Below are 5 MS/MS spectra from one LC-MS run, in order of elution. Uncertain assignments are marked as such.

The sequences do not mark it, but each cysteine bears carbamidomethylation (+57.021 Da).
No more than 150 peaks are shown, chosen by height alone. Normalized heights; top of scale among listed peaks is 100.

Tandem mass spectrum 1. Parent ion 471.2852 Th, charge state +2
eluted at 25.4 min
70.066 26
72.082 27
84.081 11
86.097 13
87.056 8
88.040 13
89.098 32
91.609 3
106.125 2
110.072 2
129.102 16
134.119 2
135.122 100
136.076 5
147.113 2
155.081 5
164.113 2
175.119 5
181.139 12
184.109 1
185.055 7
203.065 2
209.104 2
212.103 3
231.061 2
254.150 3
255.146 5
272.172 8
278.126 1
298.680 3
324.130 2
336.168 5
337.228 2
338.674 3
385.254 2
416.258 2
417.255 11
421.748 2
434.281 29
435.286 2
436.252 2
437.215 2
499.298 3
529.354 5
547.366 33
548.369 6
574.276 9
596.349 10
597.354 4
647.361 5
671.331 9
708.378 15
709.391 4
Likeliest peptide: unknown

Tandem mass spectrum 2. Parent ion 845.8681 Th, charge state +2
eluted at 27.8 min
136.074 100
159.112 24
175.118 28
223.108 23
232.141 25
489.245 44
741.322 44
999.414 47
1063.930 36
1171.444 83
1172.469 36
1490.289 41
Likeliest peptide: VSYGIGDEEHDQEGR
How sure: very likely, 90%
Peaks accounted for: 136.074 = imm. Y | 159.112 = a2 | 175.118 = y1 | 232.141 = y2 | 489.245 = y4 | 741.322 = y6 | 999.414 = y8 | 1171.444 = y10

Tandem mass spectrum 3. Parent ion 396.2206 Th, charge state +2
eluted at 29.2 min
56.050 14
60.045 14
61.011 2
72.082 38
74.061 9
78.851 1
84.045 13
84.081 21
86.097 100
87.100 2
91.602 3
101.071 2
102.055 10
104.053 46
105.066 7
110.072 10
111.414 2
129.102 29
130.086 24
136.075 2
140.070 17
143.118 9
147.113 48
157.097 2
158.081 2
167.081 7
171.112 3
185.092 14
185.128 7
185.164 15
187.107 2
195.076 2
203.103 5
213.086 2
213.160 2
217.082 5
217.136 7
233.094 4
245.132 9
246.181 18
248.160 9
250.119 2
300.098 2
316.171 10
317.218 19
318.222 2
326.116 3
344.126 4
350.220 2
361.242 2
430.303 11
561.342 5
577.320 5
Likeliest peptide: ETMLAVK
How sure: near certain, 98%
Peaks accounted for: 72.082 = imm. V | 74.061 = imm. T | 84.045 = imm. E-H2O | 84.081 = imm. K-NH3 | 86.097 = imm. L/I | 87.100 = imm. L/I 13C | 102.055 = a1 | 104.053 = imm. M | 129.102 = y1-H2O | 130.086 = y1-NH3 | 143.118 = AV-CO internal | 147.113 = y1 | 171.112 = AV internal | 185.128 = LA internal | 203.103 = a2 | 213.086 = b2-H2O | 217.136 = ML-CO internal | 233.094 = TM internal | 245.132 = ML internal | 246.181 = y2 | 316.171 = MLA internal | 317.218 = y3 | 318.222 = y3 13C | 344.126 = b3-H2O | 430.303 = y4 | 561.342 = y5

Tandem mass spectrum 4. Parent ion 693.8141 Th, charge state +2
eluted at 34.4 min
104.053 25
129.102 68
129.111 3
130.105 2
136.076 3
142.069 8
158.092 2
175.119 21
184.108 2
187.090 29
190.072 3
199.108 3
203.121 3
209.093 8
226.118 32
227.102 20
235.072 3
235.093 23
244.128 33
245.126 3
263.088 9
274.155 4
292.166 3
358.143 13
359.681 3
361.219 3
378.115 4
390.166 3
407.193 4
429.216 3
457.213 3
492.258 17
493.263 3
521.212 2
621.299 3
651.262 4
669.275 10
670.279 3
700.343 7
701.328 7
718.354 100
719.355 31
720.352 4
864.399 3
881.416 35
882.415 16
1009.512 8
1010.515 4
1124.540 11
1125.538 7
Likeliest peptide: MMDKYPEMVSR
How sure: near certain, 99%
Peaks accounted for: 104.053 = imm. M | 136.076 = imm. Y | 158.092 = y1-NH3 | 175.119 = y1 | 199.108 = PE-CO internal | 209.093 = PE-H2O internal | 227.102 = PE internal | 235.093 = a2 | 244.128 = DK internal | 245.126 = y2-NH3 | 263.088 = b2 | 292.166 = KY internal | 358.143 = PEM internal | 359.681 = y6 2+ | 361.219 = y3 | 378.115 = b3 | 390.166 = YPE internal | 407.193 = DKY internal | 457.213 = PEMV internal | 492.258 = y4 | 493.263 = y4 13C | 621.299 = y5 | 651.262 = b5-H2O | 669.275 = b5 | 670.279 = b5 13C | 700.343 = y6-H2O | 701.328 = y6-NH3 | 718.354 = y6 | 719.355 = y6 13C | 720.352 = y6 13C2 | 864.399 = y7-NH3 | 881.416 = y7 | 882.415 = y7 13C | 1009.512 = y8 | 1010.515 = y8 13C | 1124.540 = y9 | 1125.538 = y9 13C

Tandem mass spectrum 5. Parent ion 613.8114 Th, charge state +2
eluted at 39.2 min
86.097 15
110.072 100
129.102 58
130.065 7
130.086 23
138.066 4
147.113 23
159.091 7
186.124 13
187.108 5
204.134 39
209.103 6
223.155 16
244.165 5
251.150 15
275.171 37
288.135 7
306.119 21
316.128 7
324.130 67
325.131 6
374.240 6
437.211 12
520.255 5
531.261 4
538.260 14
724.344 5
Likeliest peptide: DAHLTWEVAGK
How sure: near certain, 99%
Peaks accounted for: 86.097 = imm. L/I | 110.072 = imm. H | 129.102 = y1-H2O | 130.086 = y1-NH3 | 147.113 = y1 | 159.091 = imm. W | 186.124 = y2-H2O | 187.108 = y2-NH3 | 204.134 = y2 | 209.103 = AH internal | 223.155 = HL-CO internal | 251.150 = HL internal | 275.171 = y3 | 288.135 = TW internal | 306.119 = b3-H2O | 316.128 = WE internal | 324.130 = b3 | 325.131 = b3 13C | 374.240 = y4 | 437.211 = b4 | 520.255 = b5-H2O | 538.260 = b5 | 724.344 = b6

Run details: The sample is from Homo sapiens. Experimental condition: material: skin, forearm (sun-exposed); extract: cellular fraction (NaCl/CHAPS). Protein digestion was performed with trypsin. The instrument was LTQ Orbitrap Velos.